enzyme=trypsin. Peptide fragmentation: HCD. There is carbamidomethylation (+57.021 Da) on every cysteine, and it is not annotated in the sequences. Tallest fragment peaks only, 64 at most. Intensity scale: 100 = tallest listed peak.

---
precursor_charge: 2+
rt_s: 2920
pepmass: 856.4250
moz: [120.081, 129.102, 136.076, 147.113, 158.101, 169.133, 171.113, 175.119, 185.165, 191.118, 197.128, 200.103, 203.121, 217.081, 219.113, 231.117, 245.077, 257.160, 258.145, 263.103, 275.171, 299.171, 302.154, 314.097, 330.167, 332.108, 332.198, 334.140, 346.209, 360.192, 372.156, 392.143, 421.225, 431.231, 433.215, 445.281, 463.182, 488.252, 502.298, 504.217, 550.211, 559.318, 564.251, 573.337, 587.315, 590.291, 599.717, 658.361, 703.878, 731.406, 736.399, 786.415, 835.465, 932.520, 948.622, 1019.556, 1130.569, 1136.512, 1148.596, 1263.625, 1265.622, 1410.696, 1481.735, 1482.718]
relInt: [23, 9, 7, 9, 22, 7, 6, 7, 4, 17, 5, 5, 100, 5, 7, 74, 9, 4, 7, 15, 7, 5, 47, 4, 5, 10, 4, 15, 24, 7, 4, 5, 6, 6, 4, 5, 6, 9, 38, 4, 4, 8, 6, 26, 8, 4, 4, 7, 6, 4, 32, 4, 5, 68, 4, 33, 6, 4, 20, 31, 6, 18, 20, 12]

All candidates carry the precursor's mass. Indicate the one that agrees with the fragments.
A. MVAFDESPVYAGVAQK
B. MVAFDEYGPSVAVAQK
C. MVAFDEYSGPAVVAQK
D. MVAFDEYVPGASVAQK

Option: A; peptide: MVAFDESPVYAGVAQK.

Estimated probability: 0.99
Annotated peaks:
- imm F, 120.08
- y1-H2O, 129.10
- imm Y, 136.08
- y1, 147.11
- PV-CO internal, 169.13
- VA internal, 171.11
- AF-CO internal, 191.12
- PV internal, 197.13
- AQ internal, 200.10
- a2, 203.12
- ES internal, 217.08
- AF internal, 219.11
- b2, 231.12
- DE internal, 245.08
- y2-H2O, 257.16
- y2-NH3, 258.15
- FD internal, 263.10
- y2, 275.17
- VAQ internal, 299.17
- b3, 302.15
- DES-H2O internal, 314.10
- DES internal, 332.11
- AFD internal, 334.14
- y3, 346.21
- PVY internal, 360.19
- FDE internal, 392.14
- PVYA internal, 431.23
- y4, 445.28
- AFDE internal, 463.18
- PVYAG internal, 488.25
- y5, 502.30
- b5, 564.25
- y6, 573.34
- y7, 736.40
- y8, 835.47
- y9, 932.52
- y10, 1019.56
- y11, 1148.60
- y12, 1263.63
- y13, 1410.70
- y14, 1481.74